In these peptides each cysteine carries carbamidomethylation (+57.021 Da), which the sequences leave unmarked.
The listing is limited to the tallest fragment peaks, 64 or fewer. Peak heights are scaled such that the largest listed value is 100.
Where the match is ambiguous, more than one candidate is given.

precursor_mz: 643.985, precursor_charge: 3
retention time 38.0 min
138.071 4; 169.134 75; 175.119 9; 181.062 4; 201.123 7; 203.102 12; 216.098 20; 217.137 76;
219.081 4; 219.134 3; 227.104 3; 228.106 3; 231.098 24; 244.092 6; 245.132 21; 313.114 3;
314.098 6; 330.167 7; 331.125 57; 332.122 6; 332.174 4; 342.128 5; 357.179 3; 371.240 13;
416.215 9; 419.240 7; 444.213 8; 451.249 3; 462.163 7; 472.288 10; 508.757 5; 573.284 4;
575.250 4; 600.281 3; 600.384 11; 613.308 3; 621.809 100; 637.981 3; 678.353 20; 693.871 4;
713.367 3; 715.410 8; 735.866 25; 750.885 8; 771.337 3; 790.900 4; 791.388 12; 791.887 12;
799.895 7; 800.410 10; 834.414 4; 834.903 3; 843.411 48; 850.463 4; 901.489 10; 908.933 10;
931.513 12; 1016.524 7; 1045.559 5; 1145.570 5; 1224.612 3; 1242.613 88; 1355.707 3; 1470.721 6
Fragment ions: y1 at 175.119, int(SQ) at 216.098, a2 at 217.137, int(MS) at 219.081, int(PE) at 227.104, int(QD) at 244.092, b2 at 245.132, int(SQD-H2O) at 313.114, int(SQD) at 331.125, int(PED) at 342.128, int(QDI) at 357.179, y3 at 371.240, int(SQDI) at 444.213, y7²⁺ at 451.249, int(MSQD) at 462.163, y4 at 472.288, y8²⁺ at 508.757, y9²⁺ at 573.284, b5 at 575.250, y5 at 600.384, y10²⁺ at 621.809, prec-H2O³⁺ at 637.981, y11²⁺ at 678.353, y6 at 715.410, y12²⁺ at 735.866, int(PEDWDK) at 771.337, y13-NH3²⁺ at 791.388, y13-NH3²⁺+i at 791.887, y13²⁺ at 799.895, y14-NH3²⁺ at 834.903, y14²⁺ at 843.411, y7 at 901.489, y15²⁺ at 908.933, y8 at 1016.524, y9 at 1145.570, y10-H2O at 1224.612, y10 at 1242.613, y11 at 1355.707, y12 at 1470.721
Plausible peptides:
1. LMSQDIPEDWDKTPVR [very strong]
Matched intensity: 74%
Bond coverage: 14 of 15
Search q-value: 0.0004
Neutral mass: 1928.933 Da
Cleavage: one end was not made by the enzyme
Residues the ladder does not order: P14-V15

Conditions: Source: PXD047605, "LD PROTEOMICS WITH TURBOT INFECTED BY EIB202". Source organism: Scophthalmus maximus. Experimental condition: material: liver lipid droplets; time: 48 hours post-injection; treatment: PBS injection (control). Protease used: trypsin. Instrument: Q Exactive HF, HCD.